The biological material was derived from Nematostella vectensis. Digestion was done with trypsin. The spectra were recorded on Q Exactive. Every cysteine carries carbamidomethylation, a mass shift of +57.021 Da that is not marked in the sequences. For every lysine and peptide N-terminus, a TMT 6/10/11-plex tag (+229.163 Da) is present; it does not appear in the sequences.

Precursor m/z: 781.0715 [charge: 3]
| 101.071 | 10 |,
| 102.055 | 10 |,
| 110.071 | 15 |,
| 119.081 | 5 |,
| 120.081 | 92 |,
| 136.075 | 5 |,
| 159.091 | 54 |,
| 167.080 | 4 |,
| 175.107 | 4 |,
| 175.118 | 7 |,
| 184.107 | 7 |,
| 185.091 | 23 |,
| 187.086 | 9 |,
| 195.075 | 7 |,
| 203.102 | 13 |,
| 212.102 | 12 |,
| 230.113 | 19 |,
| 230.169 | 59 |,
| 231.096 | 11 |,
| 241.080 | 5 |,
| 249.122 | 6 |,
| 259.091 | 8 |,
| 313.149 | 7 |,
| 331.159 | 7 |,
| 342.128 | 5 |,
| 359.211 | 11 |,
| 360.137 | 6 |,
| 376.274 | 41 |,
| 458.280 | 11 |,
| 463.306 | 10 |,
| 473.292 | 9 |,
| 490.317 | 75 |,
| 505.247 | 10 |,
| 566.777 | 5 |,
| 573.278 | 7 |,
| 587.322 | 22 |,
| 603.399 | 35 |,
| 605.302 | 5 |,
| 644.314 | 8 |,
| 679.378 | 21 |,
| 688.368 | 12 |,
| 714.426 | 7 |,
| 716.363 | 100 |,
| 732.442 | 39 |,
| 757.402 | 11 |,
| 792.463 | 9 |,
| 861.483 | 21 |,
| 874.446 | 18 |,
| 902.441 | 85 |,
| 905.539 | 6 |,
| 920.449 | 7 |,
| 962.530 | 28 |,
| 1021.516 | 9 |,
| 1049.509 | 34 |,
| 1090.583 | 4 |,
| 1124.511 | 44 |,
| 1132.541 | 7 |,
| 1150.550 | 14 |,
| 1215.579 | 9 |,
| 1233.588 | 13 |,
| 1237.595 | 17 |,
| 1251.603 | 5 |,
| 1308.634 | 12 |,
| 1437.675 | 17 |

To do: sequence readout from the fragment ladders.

The precursor appears at m/z 781.0715 with charge 3+; its neutral mass is 2340.193 Da.

y ladder as read from the C-terminus, with water plus a proton (19.018) as the base:
y1 376.274: +357.256 = K(+229.16)
y2 490.317: +114.043 = N
y3 603.399: +113.082 = L/I
y4 732.442: +129.043 = E
y5 861.483: +129.041 = E
y6 962.530: +101.047 = T
y7 1090.583: +128.053 = Q
End of the y ladder to MH+: 1250.62 = a gap of unknown composition

b series, reading in from the N-terminus, initial value a proton (1.007):
b1 359.211: +358.204 = E with the terminal +229.16
b2 458.280: +99.069 = V
b3 587.322: +129.042 = E
b4 716.363: +129.041 = maybe E
b5 902.441: +186.078 = W
b6 1049.509: +147.068 = F
b7 1150.550: +101.041 = T
b8 1251.603: +101.053 = T

Partial sequence: EVE(129.041 Da)WFTTQTEELNK. L stands for leucine or isoleucine, which have the same mass.

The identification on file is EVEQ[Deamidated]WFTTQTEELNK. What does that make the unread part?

Q[Deamidated] weighs 129.043, for the gap of 129.041.
The peptide's calculated mass is 2340.189 Da.

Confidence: 99%
Peak annotations:
immonium Q: 101.071
immonium E: 102.055
immonium F: 120.081
immonium W: 159.091
internal TT-CO: 175.107
internal TT-H2O: 185.091
internal TT: 203.102
internal TQ-H2O: 212.102
internal TQ: 230.113
intact tag: 230.169
internal TE: 231.096
internal EQ[Deamidated]-H2O: 241.080
internal FT: 249.122
internal EQ[Deamidated]: 259.091
internal TTQ-H2O: 313.149
internal TTQ: 331.159
internal TEE-H2O: 342.128
b1: 359.211
internal TEE: 360.137
y1: 376.274
b2: 458.280
y2-NH3: 473.292
y2: 490.317
b3: 587.322
y3: 603.399
a4: 688.368
y4-H2O: 714.426
b4: 716.363
y4: 732.442
y5: 861.483
a5: 874.446
b5: 902.441
y6: 962.530
a6: 1021.516
b6: 1049.509
y7: 1090.583
b7-H2O: 1132.541
b7: 1150.550
b8-H2O: 1233.588
b8: 1251.603